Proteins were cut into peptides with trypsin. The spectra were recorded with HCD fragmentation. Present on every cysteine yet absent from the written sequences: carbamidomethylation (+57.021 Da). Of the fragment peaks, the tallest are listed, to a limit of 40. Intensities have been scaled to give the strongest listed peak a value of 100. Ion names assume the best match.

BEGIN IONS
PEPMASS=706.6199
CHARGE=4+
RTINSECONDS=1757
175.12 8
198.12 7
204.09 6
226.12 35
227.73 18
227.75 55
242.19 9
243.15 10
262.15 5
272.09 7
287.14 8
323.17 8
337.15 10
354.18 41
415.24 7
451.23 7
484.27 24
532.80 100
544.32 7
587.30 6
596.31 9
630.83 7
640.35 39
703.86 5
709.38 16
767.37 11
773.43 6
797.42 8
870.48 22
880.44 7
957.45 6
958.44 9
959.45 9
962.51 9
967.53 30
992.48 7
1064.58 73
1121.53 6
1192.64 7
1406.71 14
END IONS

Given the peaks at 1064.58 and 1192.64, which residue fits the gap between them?
That is a gap of 128.06, so it matches glutamine (Q) (residue mass 128.06).

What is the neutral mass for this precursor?
The neutral mass is 2822.450 Da, from (m/z − 1.00728) × 4.

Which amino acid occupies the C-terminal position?
That is arginine (R).

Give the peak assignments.
532.80 (y10++), 1064.58 (y10), 354.18 (internal-PQQ), 640.35 (b5), 226.12 (internal-PQ), 967.53 (y9), 484.27 (y9++), 870.48 (y8), 709.38 (y13++), 1406.71 (b12), 962.51 (b8), 596.31 (b10++), 242.19 (internal-LK), 175.12 (y1), 323.17 (internal-PQP), 287.14 (b2), 880.44 (b15++), 1192.64 (y11), 544.32 (y5), 451.23 (internal-QPPQ), 415.24 (b3), 198.12 (internal-PQ-CO), 630.83 (b11-H2O++), 587.30 (b10-H2O++), 773.43 (y7), 703.86 (b12++)

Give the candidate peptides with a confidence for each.
[+42.0106]-MLKPQPPQQTSQPQQPPPTQQAVAR
Est. probability: 0.99